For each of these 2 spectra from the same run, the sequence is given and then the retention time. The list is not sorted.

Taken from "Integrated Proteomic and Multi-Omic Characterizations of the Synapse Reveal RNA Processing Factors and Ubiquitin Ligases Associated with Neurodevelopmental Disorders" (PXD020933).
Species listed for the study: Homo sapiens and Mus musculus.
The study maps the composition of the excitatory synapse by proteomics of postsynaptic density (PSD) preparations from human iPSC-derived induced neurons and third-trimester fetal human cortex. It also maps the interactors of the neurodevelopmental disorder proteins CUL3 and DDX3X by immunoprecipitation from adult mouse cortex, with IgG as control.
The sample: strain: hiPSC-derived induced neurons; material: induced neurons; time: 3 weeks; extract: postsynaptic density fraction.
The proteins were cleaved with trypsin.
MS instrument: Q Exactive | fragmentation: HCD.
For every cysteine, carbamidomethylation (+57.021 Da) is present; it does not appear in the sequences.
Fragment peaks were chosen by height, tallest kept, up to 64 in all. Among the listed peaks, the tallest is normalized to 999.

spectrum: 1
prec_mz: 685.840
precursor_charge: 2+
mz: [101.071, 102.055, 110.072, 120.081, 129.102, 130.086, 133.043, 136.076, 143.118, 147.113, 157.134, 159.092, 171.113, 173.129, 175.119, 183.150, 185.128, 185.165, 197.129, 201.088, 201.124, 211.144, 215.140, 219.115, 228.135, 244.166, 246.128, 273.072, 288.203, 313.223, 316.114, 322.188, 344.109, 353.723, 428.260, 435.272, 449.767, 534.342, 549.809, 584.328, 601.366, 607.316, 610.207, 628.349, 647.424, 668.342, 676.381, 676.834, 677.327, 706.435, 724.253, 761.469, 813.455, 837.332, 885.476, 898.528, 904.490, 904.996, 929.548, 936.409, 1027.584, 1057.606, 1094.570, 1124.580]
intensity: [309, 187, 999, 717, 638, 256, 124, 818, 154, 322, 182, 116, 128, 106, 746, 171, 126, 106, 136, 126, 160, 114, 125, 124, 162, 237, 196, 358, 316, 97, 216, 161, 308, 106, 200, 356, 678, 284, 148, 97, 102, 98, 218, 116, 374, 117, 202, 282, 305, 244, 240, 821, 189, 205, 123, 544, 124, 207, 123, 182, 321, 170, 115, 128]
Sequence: (fo)-EDAEHNLVLFR
Match probability: 0.90
Peaks accounted for: {"H immonium": 110.072, "y6": 761.469, "y1": 175.119, "F immonium": 120.081, "y7 2+": 449.767, "y7": 898.528, "y5": 647.424, "b2": 273.072, "y3": 435.272, "b3": 344.109, "precursor-NH3 2+": 677.327, "y4": 534.342, "precursor-H2O 2+": 676.834, "b6": 724.253, "b5": 610.207, "a3": 316.114, "b7": 837.332, "E immonium": 102.055, "b8": 936.409, "internal-NL": 228.135, "y2": 322.188, "y9 2+": 549.809, "internal-AE": 201.088, "y10 2+": 607.316}
RT (min): 63.7

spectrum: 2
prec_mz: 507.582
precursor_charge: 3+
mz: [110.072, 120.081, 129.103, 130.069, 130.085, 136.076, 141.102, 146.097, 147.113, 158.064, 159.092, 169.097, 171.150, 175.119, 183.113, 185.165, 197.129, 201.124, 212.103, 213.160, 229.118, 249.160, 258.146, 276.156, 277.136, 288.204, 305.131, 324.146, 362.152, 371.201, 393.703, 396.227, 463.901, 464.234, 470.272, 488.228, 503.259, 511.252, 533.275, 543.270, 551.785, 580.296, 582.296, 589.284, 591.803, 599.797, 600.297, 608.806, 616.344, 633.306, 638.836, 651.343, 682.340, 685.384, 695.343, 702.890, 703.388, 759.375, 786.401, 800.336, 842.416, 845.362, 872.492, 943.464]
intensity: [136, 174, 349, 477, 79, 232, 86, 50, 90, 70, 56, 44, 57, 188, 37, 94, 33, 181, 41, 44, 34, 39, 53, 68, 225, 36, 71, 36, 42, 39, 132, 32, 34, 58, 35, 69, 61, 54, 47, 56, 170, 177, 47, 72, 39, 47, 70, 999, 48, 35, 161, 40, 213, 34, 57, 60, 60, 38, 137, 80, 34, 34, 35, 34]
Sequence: (+26)-MFGGPGTASRPSSSR
Match probability: 0.85
Peaks accounted for: {"y13 2+": 608.806, "a1": 130.069, "a2": 277.136, "y14 2+": 682.340, "y1": 175.119, "y12 2+": 580.296, "F immonium": 120.081, "y11 2+": 551.785, "b2": 305.131, "y13-NH3 2+": 600.297, "b1": 158.064, "y10 2+": 503.259, "b11 2+": 543.270, "y13-H2O 2+": 599.797, "b3": 362.152, "internal-GGP": 212.103, "y7-NH3": 759.375}
RT (min): 41.0